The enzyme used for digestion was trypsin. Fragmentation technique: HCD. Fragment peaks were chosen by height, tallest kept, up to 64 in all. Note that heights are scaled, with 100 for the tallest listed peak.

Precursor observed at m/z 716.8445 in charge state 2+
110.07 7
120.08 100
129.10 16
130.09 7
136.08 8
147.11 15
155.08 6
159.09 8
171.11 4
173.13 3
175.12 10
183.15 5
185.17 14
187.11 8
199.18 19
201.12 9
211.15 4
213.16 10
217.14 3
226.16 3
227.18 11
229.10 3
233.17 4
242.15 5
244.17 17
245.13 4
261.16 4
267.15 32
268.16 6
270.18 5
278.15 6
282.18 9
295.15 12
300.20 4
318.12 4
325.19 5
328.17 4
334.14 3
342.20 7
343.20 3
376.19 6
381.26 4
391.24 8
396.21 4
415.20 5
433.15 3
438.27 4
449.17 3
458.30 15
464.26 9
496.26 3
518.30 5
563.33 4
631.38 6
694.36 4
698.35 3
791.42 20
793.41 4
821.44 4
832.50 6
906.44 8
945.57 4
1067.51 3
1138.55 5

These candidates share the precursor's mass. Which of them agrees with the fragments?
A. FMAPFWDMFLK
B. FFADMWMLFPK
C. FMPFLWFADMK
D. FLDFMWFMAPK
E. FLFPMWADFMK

Option B, FFADMWMLFPK.

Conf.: 99%
Fragment ions: 120.08 -> immonium F, 129.10 -> y1-H2O+, 130.09 -> y1-NH3+, 147.11 -> y1+, 159.09 -> immonium W, 226.16 -> y2-H2O+, 244.17 -> y2+, 267.15 -> a2+, 295.15 -> b2+, 334.14 -> internal-FAD, 391.24 -> y3+, 433.15 -> internal-DMW, 449.17 -> internal-MWM, 821.44 -> y6+, 1067.51 -> y8+, 1138.55 -> y9+